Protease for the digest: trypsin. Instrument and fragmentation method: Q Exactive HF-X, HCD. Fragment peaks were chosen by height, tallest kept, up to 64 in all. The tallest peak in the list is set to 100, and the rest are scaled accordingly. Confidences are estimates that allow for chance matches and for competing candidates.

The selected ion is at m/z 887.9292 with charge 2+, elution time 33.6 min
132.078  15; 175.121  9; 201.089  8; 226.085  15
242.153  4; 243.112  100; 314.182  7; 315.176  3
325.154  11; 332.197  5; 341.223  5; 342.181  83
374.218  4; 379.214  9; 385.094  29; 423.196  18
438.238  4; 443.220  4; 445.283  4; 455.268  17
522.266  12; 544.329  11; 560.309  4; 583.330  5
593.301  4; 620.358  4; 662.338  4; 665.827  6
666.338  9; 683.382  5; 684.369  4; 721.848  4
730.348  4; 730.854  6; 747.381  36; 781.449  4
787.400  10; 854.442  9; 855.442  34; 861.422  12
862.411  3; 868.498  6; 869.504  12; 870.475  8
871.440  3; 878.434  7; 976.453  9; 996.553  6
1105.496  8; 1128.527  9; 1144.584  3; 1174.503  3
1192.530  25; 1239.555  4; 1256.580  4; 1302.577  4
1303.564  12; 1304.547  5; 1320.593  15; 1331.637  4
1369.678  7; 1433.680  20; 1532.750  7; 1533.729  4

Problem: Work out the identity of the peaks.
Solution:
m/z 423.20: y3
m/z 522.27: y4
m/z 593.30: y5
m/z 747.38: y7
m/z 861.42: y8
m/z 976.45: y9
m/z 1105.50: y10
m/z 1192.53: y11
m/z 1320.59: y12
m/z 1433.68: y13
m/z 1532.75: y14
m/z 243.11: b2
m/z 342.18: b3
m/z 455.27: b4
m/z 583.33: b5
m/z 683.38: y7-CH4SO
m/z 730.35: y7-NH3
m/z 1128.53: y11-CH4SO
m/z 1302.58: y12-H2O
m/z 1303.56: y12-NH3
m/z 1369.68: y13-CH4SO
m/z 226.09: b2-NH3
m/z 325.15: b3-NH3
m/z 438.24: b4-NH3
m/z 242.15: internal LQ
m/z 341.22: internal QVL

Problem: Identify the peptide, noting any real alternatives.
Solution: NQVLQSEDNPGAVM(+15.99)EK (0.99)